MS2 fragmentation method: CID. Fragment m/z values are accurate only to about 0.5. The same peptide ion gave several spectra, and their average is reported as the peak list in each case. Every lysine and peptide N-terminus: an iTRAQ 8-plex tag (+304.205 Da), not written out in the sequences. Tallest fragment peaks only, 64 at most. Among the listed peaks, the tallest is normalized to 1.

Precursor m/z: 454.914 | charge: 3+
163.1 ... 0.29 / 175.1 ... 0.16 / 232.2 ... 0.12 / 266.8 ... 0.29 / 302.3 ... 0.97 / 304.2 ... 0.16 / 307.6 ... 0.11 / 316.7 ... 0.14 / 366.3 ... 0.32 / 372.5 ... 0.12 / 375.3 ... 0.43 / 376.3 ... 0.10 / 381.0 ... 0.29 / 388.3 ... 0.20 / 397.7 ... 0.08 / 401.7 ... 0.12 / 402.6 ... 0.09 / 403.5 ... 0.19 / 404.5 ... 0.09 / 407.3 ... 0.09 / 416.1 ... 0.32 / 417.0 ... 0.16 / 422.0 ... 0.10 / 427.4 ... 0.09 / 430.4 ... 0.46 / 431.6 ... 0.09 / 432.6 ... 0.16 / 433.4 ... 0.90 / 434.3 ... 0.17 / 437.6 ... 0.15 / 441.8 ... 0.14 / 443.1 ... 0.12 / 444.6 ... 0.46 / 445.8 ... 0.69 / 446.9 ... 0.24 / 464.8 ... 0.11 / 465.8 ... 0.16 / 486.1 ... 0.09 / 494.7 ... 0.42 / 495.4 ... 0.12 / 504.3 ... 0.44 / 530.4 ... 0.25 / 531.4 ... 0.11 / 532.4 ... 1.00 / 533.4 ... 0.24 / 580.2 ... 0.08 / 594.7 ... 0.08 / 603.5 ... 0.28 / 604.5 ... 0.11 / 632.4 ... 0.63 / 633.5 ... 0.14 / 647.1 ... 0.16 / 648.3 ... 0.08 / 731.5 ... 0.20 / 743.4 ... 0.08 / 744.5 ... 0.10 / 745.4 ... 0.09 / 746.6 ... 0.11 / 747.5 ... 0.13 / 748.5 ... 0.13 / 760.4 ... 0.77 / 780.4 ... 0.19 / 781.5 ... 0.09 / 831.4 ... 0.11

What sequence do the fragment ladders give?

The precursor, m/z 454.914 with charge state 3+, has neutral mass 1361.720 Da.

With water plus a proton (19.018) as the starting point, the y ladder from the C-terminus reads:
y1 175.1: +156.1 = R
y2 304.2: +129.1 = E
y3 375.3: +71.1 = A
y4 504.3: +129.0 = E
y5 632.4: +128.1 = Q
y6 760.4: +128.0 = Q
y7 831.4: +71.0 = A
Gap from the last y ion to MH+: 531.3 = a gap that fits A + R, or L/I + N, or Q + V, after taking off the terminal +304.21 (order open)

b ions read from the N-terminal end; the starting point is a proton (1.007):
b1 433.4: +432.4 = Q with the terminal +304.21
b2 532.4: +99.0 = V
b3 603.5: +71.1 = A
b4 731.5: +128.0 = Q

matched_peptide = QVAQQEAER; calculated_mass = 1361.721 Da.

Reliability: very strong, 99%
Marked peaks:
m/z 175.1: y1
m/z 304.2: y2
m/z 375.3: y3
m/z 504.3: y4
m/z 632.4: y5
m/z 316.7: y5(2+)
m/z 760.4: y6
m/z 381.0: y6(2+)
m/z 831.4: y7
m/z 416.1: y7(2+)
m/z 465.8: y8(2+)
m/z 433.4: b1
m/z 532.4: b2
m/z 603.5: b3
m/z 731.5: b4
m/z 366.3: b4(2+)
m/z 430.4: b5(2+)
m/z 494.7: b6(2+)
m/z 530.4: b7(2+)
m/z 376.3: y3 iso1
m/z 434.3: b1 iso1
m/z 533.4: b2 iso1
m/z 604.5: b3 iso1
m/z 633.5: y5 iso1